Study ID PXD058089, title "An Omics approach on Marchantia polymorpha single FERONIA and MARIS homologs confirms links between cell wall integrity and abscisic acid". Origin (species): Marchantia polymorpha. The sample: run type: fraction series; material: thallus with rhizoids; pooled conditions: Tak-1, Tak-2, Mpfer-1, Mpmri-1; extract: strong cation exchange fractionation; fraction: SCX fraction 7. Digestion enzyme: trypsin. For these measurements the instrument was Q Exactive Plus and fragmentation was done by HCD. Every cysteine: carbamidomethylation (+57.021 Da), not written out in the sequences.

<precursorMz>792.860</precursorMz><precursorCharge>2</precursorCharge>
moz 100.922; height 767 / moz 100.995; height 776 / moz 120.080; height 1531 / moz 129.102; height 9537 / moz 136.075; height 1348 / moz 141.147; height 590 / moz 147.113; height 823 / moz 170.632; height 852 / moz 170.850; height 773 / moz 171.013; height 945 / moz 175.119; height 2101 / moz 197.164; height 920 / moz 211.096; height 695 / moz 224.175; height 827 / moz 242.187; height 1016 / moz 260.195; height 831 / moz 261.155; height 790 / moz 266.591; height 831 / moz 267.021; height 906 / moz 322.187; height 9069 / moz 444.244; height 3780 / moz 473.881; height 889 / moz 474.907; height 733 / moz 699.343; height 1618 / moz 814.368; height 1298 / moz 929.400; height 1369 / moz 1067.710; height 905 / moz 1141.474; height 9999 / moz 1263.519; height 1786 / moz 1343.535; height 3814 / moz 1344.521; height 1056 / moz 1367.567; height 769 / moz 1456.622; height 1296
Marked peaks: 175.119: y1 +R; 322.187: y2 +F; 699.343: y5 +VYD; 814.368: y6 +D; 929.400: y7 +D; 1141.474: y9 +PD; 1343.535: y11 +SD; 1456.622: y12 +I; 242.187: b2 +KI; 444.244: b4 +SD; 1263.519: b11; 224.175: b2-H2O; 120.080: imm(F); 136.075: imm(Y)
Match: KISDPDDDVYDFR, probability 0.99
Monoisotopic mass: 1583.7104 Da
Intensity explained: 63%
Bond coverage: 8 of 12
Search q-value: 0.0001
Protein match: Uncharacterized protein (AXG93_313s1270, A0A176VD33)
Protein's organism: Marchantia polymorpha
Residues whose order the peaks leave open: S3-D4, P5-D6, V9-D11